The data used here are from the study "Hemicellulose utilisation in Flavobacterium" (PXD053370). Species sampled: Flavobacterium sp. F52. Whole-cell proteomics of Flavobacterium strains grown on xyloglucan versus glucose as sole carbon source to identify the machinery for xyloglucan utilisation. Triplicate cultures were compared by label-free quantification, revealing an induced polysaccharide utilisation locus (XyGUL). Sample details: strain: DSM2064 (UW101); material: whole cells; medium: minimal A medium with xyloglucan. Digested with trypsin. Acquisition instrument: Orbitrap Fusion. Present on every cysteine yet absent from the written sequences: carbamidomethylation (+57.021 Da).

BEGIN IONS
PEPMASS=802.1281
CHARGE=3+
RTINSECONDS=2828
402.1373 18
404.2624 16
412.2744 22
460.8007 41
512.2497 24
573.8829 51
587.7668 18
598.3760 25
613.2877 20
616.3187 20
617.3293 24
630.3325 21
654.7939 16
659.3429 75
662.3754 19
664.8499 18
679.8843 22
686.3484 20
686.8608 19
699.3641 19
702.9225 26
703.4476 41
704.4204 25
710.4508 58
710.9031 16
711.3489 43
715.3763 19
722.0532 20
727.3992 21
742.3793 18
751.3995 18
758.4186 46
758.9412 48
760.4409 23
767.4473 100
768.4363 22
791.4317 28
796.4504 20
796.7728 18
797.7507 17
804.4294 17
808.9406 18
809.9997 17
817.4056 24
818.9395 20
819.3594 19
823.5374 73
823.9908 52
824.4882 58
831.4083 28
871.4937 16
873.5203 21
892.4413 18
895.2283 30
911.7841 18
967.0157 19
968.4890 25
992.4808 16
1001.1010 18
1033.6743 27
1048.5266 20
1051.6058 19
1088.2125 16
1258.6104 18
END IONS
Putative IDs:
#1 KLQVGAILPLIEEEIVQNIER - probable
Modified residues: none
Monoisotopic mass: 2403.3737 Da
Precursor mass error: -4.7 ppm
Intensity explained: 48%
Backbone bonds with an ion: 9 of 20
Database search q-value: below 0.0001
Peaks accounted for: b14²⁺ at 767.4473, y5 at 659.3429, b8 at 823.5374, b15²⁺ isotope at 824.4882, b7 at 710.4508, b15²⁺ at 823.9908, b11²⁺ at 573.8829, b14-NH3²⁺ at 758.9412, y6 at 758.4186, int PLIEEE at 711.3489, b9²⁺ at 460.8007, y13²⁺ at 791.4317, b10 at 1033.6743, b13²⁺ at 702.9225, b8²⁺ at 412.2744, b16²⁺ at 873.5203, parent-NH3³⁺ at 796.4504, y11²⁺ at 686.3484, y10 at 1258.6104, y7 at 871.4937